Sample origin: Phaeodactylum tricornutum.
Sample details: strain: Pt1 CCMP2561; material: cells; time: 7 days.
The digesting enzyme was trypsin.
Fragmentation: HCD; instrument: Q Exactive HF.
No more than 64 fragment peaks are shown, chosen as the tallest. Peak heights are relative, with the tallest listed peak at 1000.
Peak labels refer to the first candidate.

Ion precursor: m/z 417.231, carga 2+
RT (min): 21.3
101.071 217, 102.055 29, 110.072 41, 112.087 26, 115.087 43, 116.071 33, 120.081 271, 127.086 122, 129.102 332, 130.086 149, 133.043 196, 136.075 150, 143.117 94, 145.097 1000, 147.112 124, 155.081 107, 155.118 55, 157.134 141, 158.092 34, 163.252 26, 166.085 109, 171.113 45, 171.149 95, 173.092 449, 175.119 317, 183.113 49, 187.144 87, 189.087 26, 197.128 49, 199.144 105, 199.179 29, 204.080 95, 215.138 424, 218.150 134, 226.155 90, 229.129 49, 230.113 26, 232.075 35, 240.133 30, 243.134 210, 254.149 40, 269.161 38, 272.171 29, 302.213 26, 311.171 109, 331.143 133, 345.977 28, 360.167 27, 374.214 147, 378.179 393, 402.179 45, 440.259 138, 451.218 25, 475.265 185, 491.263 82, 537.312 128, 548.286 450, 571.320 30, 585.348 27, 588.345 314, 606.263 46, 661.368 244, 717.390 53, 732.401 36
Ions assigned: 147.112 = y1 +K, 218.150 = y2 +A, 378.179 = y3 +C(cam), 491.263 = y4 +I, 548.286 = y5 +G, 661.368 = y6 +L, 732.401 = y7 +A, 173.092 = b2 +TA, 129.102 = y1-H2O, 130.086 = y1-NH3, 360.167 = y3-H2O, 155.081 = b2-H2O, 145.097 = a2, 331.143 = int(GIC(cam)), 402.179 = int(GIC(cam)A), 133.043 = imm. C(cam)
Sequences that fit:
1. TALGIC(cam)AK - 0.99
Molecular formula: C35H64N10O11S; Calculated monoisotopic mass: 832.4477 Da; Matched intensity: 46%; Backbone bonds with an ion: 7 of 7; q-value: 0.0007